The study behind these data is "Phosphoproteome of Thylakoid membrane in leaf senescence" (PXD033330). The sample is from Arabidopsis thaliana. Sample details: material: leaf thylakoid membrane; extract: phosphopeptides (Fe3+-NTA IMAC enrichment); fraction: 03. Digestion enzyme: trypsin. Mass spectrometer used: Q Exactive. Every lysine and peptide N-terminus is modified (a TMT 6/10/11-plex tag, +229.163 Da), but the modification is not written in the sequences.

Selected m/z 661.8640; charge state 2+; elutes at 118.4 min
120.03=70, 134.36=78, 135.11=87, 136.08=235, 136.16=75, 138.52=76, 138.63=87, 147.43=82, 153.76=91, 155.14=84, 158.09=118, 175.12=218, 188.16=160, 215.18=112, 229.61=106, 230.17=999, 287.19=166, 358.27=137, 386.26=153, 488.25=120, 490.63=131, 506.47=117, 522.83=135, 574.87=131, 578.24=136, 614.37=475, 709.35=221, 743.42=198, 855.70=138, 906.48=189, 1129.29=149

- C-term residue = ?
  Arginine, R.

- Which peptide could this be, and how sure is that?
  {"GVIDEYLER": "99%"}

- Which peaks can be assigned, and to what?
  136.08 Y immonium; 158.09 y1-NH3; 175.12 y1; 230.17 whole tag; 287.19 b1; 358.27 a2; 386.26 b2; 614.37 b4; 709.35 y5; 743.42 b5; 906.48 b6